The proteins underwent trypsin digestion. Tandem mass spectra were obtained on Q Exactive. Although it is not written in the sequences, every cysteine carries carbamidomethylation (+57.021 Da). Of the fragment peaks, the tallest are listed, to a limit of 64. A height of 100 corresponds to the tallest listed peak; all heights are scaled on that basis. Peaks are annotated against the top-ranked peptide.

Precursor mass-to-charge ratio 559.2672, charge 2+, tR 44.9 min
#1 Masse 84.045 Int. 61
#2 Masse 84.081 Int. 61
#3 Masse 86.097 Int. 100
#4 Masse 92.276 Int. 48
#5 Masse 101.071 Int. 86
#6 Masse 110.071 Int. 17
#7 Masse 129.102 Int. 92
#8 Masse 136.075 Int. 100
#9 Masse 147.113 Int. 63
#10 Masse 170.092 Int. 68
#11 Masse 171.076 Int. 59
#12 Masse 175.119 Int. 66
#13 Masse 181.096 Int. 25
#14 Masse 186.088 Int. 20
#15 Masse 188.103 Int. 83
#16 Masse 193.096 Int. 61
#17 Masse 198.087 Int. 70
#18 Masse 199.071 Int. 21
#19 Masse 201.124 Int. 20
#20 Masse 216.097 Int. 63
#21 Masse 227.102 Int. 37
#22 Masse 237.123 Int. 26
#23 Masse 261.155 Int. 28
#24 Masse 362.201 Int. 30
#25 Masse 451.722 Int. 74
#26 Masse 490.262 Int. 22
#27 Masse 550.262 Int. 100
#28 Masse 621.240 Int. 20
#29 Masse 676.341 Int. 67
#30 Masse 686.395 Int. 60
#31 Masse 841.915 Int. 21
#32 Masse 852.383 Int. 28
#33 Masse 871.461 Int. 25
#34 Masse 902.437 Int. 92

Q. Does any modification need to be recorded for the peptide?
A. No modification to report.

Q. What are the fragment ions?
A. imm(E-H2O) at 84.045, imm(K-NH3) at 84.081, a1+ at 101.071, y1-H2O+ at 129.102, y1+ at 147.113, a2+ at 188.103, b2-H2O+ at 198.087, b2-NH3+ at 199.071, b2+ at 216.097, PE internal at 227.102, y4-NH3++ at 237.123, y2+ at 261.155, y3+ at 362.201, y7++ at 451.722, y4+ at 490.262, p-H2O++ at 550.262, y5+ at 676.341, y7+ at 902.437

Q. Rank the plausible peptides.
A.
1. QSPEWQTNK, firm

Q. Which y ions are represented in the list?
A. y1, y2, y3, y4, y5 and y7.